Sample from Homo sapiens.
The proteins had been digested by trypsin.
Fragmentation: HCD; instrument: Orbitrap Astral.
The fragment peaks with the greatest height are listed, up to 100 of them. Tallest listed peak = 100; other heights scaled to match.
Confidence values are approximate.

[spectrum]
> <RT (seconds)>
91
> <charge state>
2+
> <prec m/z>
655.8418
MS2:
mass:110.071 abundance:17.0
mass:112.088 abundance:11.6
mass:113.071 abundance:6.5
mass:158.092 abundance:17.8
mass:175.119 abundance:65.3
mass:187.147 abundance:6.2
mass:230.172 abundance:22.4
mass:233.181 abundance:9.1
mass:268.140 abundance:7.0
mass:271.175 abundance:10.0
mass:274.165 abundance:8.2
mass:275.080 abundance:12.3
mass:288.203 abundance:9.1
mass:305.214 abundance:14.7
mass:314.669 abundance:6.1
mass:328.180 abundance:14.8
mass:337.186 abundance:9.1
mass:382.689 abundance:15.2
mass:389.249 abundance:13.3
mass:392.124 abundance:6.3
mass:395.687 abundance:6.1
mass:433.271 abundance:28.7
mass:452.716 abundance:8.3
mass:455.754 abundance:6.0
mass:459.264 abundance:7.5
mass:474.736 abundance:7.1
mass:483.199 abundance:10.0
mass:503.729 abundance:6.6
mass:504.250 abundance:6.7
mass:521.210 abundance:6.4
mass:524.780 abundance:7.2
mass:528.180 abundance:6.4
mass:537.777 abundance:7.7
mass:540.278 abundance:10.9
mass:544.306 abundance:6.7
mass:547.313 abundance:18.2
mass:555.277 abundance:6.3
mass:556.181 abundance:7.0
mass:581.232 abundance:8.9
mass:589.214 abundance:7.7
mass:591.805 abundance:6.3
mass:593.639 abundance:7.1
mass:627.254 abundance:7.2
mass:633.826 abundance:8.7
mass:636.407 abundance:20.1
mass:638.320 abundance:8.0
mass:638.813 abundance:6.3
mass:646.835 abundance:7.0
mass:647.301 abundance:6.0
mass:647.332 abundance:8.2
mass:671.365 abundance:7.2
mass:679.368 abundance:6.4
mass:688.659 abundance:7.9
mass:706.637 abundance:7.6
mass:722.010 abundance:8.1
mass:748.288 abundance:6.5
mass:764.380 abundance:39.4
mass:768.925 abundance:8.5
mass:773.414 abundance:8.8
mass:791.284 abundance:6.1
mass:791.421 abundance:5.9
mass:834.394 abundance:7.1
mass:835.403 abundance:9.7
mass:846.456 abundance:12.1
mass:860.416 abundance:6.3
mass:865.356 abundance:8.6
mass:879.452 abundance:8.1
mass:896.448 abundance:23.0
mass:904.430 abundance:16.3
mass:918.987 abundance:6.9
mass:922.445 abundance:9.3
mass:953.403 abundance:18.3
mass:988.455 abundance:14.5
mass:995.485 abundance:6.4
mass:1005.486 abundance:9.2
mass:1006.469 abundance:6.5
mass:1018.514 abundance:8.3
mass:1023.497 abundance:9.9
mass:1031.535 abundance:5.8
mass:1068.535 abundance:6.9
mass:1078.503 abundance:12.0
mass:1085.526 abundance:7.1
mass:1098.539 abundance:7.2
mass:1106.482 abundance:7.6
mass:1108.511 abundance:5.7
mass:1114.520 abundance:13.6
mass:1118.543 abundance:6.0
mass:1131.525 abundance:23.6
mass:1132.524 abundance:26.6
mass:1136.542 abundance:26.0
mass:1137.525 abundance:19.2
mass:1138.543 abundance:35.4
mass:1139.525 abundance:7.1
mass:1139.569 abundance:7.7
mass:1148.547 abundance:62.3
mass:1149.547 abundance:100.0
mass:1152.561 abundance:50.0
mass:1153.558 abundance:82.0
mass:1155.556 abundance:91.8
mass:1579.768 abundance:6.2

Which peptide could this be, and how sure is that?
- (+304.21)-QNC(+57.02)GASTIR | 0.99

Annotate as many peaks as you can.
175.119: y1
288.203: y2
389.249: y3
274.165: y5(2+)
382.689: y7(2+)
433.271: b1
547.313: b2
764.380: b4
835.403: b5
922.445: b6
1023.497: b7
158.092: y1-17
271.175: y2-17
459.264: y4-17
860.416: y8-18
904.430: b6-18
1005.486: b7-18
1006.469: b7-17
1118.543: b8-18
995.485: a7
646.835: parent-18(2+)
647.332: parent-17(2+)
112.088: immonium R-17
305.214: tag ion

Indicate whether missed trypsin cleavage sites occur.
None were missed.

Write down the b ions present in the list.
b1, b2, b4, b5, b6 and b7.